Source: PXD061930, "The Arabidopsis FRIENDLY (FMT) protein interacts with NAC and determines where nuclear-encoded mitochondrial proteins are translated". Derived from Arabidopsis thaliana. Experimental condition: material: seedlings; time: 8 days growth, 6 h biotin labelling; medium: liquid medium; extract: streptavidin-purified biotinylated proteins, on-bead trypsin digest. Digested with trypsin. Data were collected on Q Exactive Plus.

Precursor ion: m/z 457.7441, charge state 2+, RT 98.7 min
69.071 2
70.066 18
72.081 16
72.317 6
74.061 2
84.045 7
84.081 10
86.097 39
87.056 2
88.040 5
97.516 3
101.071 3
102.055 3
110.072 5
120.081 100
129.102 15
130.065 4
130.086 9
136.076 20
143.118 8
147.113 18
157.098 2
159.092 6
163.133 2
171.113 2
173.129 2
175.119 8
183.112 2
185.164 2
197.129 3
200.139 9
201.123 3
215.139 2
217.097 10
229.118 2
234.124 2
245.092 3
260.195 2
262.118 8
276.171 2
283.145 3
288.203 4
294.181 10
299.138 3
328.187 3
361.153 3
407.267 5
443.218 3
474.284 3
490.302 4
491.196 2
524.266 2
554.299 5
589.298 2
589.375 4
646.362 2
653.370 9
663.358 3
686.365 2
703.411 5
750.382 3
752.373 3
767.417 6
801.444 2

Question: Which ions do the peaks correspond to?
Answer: 147.11 -> y1+ +K | 294.18 -> y2+ +F | 407.27 -> y3+ +L | 554.30 -> y4+ +M(+15.99) | 653.37 -> y5+ +V | 767.42 -> y6+ +N | 262.12 -> b2+ +FN | 129.10 -> y1-H2O+ | 130.09 -> y1-NH3+ | 276.17 -> y2-H2O+ | 490.30 -> y4-CH4SO+ | 589.38 -> y5-CH4SO+ | 703.41 -> y6-CH4SO+ | 750.38 -> y6-NH3+ | 245.09 -> b2-NH3+ | 491.20 -> b4-NH3+ | 234.12 -> a2+ | 361.15 -> internal NVM(+15.99) | 72.08 -> V immonium | 84.08 -> K-NH3 immonium | 86.10 -> L/I immonium | 87.06 -> N immonium | 120.08 -> F immonium

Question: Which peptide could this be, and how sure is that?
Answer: FNVM(+15.99)LFK [0.99]